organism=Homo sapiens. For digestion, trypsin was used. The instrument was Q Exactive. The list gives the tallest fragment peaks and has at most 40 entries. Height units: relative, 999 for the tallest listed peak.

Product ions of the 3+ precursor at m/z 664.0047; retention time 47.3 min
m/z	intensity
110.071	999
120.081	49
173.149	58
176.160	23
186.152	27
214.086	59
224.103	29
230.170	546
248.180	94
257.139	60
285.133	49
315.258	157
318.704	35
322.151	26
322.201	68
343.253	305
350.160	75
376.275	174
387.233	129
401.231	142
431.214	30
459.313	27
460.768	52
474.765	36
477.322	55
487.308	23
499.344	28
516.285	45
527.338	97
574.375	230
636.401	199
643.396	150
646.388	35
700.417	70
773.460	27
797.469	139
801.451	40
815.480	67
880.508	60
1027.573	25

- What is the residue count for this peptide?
  13 residues long.

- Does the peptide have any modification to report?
  Yes, the peptide is modified: a TMT 6/10/11-plex tag on the N-terminus, oxidation on M7, phosphorylation on S10 and a TMT 6/10/11-plex tag on K13.

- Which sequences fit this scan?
  [TMT6plex]-IPSHHFM[Oxidation]PGS[Phospho]PTK[TMT6plex]
Est. probability: 0.99
Alternatives: nothing close

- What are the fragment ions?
  imm(H): 110.071
imm(F): 120.081
cleaved tag: 230.170
HF-CO internal: 257.139
HF internal: 285.133
a(1): 315.258
PSH internal: 322.151
y(4)-H3PO4++: 322.201
b(1): 343.253
y(1): 376.275
b(5)++: 401.231
y(2)-H2O: 459.313
b(6)++: 474.765
y(2): 477.322
a(3): 499.344
b(3): 527.338
y(3): 574.375
y(4)-H3PO4: 643.396
b(4)-H2O: 646.388
y(5)-H3PO4: 700.417
a(5): 773.460
y(6)-H3PO4: 797.469
b(5): 801.451

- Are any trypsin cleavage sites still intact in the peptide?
  No missed sites.

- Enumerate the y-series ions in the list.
  y1, y2 and y3.

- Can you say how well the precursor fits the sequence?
  Calculation gives m/z 664.0056, hence an error of -1.3 ppm.

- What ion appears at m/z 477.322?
  The ion at m/z 477.322 is y(2), corresponding to the last 2 residues (TK), charge 1+.